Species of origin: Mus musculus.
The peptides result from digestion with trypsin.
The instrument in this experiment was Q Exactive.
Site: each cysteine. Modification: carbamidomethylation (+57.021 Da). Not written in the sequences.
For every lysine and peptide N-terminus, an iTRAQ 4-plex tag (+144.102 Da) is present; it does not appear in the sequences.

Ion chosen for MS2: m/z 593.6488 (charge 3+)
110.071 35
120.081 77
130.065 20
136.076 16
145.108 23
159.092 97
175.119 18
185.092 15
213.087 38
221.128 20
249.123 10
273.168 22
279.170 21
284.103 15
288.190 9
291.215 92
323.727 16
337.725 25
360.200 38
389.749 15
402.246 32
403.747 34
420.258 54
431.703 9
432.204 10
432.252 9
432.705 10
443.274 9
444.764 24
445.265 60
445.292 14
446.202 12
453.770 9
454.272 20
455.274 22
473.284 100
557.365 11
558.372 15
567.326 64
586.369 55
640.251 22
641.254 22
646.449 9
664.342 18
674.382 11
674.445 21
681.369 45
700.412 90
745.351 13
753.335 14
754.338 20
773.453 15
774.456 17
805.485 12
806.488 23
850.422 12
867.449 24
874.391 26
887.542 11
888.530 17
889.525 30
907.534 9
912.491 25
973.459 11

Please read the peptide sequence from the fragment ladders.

Precursor at m/z 593.6488 and 3+, hence neutral mass 1777.925 Da.

y series read C-terminus first; origin at water plus a proton (19.018):
y1 291.215: +272.197 = K(+144.10)
y2 420.258: +129.043 = E
y3 567.326: +147.068 = F
y4 681.369: +114.043 = N
y5 867.449: +186.080 = W
Going from the last y ion to the whole peptide (MH+): 911.48 = a gap, left open

The b series is read from the N-terminus and starts from a proton (1.007):
b1 273.168: +272.161 = Q with the terminal +144.10
b2 360.200: +87.032 = S
b3 473.284: +113.084 = L/I
b4 586.369: +113.085 = L/I
b5 700.412: +114.043 = N
b7 912.491: +212.079 = a mass that would fit D + P

What the steps support is QSLLN(212.079 Da)WNFEK; they leave the rest open. L = Leu or Ile.

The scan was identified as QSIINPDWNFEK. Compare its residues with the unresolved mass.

212.079 Da is PD, whose residues add up to 212.080.
Peptide mass: 1777.924 Da (calculated).

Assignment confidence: confident, 99%
Peak assignments: b_3 (473.284), immonium W (159.092), y_1 (291.215), b_5 (700.412), immonium F (120.081), y_3 (567.326), b_4 (586.369), y_2 (420.258), y_4 (681.369), int PD (213.087), b_2 (360.200), y_2-H2O (402.246), b_7 (912.491), y_5 (867.449), intact tag (145.108), b_3-H2O (455.274), b_1 (273.168), y_4-NH3 (664.342), a_4 (558.372), int PD-CO (185.092), a_3 (445.292), y_5-NH3 (850.422)